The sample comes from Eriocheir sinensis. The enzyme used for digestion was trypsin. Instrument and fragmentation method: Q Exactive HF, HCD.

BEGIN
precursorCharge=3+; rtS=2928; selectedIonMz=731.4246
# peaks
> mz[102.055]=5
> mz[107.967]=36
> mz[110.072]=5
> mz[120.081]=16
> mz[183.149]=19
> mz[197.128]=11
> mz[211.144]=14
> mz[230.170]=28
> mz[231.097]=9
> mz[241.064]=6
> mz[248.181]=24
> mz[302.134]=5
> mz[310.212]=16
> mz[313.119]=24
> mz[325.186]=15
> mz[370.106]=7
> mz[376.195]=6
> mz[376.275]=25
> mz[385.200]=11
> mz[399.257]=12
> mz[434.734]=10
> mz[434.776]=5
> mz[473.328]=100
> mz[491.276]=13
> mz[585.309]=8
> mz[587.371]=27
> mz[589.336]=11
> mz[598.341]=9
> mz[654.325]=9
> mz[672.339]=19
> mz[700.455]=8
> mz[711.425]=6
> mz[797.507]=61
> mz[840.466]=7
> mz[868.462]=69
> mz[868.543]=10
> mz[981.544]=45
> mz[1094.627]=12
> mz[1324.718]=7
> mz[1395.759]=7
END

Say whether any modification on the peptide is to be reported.
Yes, a TMT 6/10/11-plex tag on the N-terminus and a TMT 6/10/11-plex tag on K16.

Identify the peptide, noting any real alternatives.
(tmt)-PEESPVLLTEAPLNPK(tmt) (0.99)

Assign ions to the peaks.
imm(E) 102.06, int(PL-CO) 183.15, int(PV) 197.13, int(PL) 211.14, intact tag 230.17, int(TE) 231.10, int(TEA) 302.13, int(PVL) 310.21, int(PLN) 325.19, y1 376.28, y5++ 399.26, y6++ 434.78, y2 473.33, b3 585.31, y3 587.37, b4-H2O 654.33, b4 672.34, y4 700.46, y5 797.51, a6 840.47, b6 868.46, y6 868.54, b7 981.54, b8 1094.63, b10 1324.72, b11 1395.76

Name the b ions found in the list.
b3, b4, b6, b7, b8, b10 and b11.

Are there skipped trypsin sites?
No site was missed.

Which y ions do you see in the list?
y1, y2, y3, y4, y5 and y6.